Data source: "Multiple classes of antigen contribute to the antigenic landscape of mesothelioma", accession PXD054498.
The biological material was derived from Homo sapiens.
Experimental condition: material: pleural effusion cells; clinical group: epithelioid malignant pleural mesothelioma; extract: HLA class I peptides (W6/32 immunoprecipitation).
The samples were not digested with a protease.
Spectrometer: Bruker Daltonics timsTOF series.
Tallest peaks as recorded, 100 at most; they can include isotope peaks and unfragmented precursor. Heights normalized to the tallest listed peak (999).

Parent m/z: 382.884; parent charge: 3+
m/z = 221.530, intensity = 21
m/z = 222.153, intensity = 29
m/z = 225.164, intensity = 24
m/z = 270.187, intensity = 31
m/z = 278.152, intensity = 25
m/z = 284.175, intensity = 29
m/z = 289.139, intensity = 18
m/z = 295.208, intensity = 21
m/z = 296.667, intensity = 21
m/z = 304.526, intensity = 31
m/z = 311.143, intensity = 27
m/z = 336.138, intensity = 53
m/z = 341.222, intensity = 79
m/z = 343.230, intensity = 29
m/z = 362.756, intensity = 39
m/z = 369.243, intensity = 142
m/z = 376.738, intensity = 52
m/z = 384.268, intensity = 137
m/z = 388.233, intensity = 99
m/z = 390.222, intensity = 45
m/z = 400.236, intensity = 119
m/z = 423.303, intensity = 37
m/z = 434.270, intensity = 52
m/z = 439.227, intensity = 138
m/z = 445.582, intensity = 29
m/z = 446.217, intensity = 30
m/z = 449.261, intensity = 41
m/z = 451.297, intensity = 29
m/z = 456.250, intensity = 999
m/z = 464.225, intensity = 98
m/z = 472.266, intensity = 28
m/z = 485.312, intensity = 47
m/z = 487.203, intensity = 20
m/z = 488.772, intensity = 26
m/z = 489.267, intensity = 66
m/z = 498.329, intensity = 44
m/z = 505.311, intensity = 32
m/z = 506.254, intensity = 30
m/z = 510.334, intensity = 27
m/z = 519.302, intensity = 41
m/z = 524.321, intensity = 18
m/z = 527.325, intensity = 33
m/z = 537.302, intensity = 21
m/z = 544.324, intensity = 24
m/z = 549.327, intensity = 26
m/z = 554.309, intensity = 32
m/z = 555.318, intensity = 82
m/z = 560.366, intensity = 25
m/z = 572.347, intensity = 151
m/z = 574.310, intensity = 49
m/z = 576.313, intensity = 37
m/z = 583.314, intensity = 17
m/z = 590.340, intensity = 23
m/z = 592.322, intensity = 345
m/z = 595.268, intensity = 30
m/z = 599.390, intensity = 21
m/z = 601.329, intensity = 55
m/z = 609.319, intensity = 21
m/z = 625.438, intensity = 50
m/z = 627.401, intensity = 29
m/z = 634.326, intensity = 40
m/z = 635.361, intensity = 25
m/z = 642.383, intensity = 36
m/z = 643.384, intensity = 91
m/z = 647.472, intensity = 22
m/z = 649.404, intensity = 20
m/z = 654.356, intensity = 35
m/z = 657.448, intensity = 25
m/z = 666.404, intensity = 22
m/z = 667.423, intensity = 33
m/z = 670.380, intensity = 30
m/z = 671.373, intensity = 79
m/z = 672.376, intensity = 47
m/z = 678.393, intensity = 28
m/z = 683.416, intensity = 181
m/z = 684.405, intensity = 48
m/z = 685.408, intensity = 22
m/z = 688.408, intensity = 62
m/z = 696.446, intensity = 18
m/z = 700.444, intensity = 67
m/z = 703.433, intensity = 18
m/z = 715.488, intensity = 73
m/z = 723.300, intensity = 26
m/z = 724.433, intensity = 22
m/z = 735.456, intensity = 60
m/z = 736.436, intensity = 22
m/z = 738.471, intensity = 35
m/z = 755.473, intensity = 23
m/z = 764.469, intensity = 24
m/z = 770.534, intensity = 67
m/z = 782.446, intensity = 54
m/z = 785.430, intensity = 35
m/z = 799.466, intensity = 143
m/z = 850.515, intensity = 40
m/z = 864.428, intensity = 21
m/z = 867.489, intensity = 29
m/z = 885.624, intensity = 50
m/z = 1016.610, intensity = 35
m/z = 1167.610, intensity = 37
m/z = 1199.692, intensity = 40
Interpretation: RIADVKKMW (99%)
Molecular formula: C52H87N15O12S
Matched intensity: 40%
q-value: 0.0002
Organism: Homo sapiens
Measured neutral mass: 1145.630 Da
Stretches of unproven order: R1-I2, M8-W9
Matched peaks: 336.138 [y2]; 464.225 [y3]; 592.322 [y4]; 296.667 [y4++]; 439.227 [y7++]; 270.187 [b2]; 341.222 [b3]; 456.250 [b4]; 555.318 [b5]; 278.152 [b5++]; 683.416 [b6]; 446.217 [y3-H2O]; 574.310 [y4-H2O]; 537.302 [b5-H2O]; 666.404 [b6-NH3]; 527.325 [a5]; 388.233 [KKM internal]